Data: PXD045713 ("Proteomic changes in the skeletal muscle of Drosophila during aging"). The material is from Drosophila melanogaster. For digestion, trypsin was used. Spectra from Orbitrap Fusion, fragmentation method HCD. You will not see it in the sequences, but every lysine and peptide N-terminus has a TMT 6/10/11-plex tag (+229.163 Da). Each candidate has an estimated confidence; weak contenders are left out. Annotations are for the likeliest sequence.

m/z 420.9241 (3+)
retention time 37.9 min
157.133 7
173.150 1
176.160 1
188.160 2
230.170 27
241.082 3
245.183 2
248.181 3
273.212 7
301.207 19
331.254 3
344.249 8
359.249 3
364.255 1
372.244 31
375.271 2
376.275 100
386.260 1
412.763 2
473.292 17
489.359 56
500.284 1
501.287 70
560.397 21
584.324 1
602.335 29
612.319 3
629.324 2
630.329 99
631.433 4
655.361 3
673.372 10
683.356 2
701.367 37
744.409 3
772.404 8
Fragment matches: 376.275 [y1 +K], 489.359 [y2 +L], 245.183 [y2^2], 560.397 [y3 +A], 631.433 [y4 +A], 301.207 [b1 +A], 372.244 [b2 +A], 501.287 [b3 +E], 630.329 [b4 +E], 701.367 [b5 +A], 772.404 [b6 +A], 359.249 [y1-17], 612.319 [b4-18], 683.356 [b5-18], 273.212 [a1], 344.249 [a2], 473.292 [a3], 602.335 [a4], 673.372 [a5], 744.409 [a6], 230.170 [tag ion]
Top candidate: AAEEAALK
Certainty: 0.99
Modifications: only the fixed ones | Intensity explained: 94% | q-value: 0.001 | Taxon: Drosophila melanogaster